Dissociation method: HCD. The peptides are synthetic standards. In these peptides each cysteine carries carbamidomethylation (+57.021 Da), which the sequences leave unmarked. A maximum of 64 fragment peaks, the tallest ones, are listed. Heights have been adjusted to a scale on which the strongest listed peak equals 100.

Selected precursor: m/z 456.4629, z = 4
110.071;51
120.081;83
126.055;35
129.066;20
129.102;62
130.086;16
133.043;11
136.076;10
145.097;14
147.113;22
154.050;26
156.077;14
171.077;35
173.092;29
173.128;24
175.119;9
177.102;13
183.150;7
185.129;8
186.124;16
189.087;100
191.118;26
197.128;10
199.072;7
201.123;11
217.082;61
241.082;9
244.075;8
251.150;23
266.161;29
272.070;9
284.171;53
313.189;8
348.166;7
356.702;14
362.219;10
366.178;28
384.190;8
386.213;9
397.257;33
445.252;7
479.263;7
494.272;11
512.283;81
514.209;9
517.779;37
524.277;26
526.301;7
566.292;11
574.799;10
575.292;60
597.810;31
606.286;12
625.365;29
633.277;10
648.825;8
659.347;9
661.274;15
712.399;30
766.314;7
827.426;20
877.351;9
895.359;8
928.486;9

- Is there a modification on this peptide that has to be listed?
  Negative.

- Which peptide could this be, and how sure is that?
  1) SEECGKGFTDSLDLHK (confidence 0.99)

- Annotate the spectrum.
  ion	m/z
imm. H	110.071
imm. F	120.081
y1-H2O	129.102
y1-NH3	130.086
imm. C(cam)	133.043
y1	147.113
internal SL-CO	173.128
internal GK	186.124
a2	189.087
b2-H2O	199.072
internal SL	201.123
b2	217.082
internal LH	251.150
y2-H2O	266.161
y2	284.171
y5++	313.189
y6++	356.702
internal DLH	366.178
y3	397.257
internal LDLH	479.263
y4-H2O	494.272
y4	512.283
y5	625.365
y12++	659.347
y6	712.399
y7	827.426
b8-H2O	877.351
b8	895.359

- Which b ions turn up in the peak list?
  b2 and b8.

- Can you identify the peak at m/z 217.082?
  The peak at m/z 217.082 is assigned to b2, which represents the first 2 residues (SE), charge 1+.

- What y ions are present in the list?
  y1, y2, y3, y4, y5, y6, y7 and y12.

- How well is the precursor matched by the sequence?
  Computed m/z 456.4624, giving +1.2 ppm error.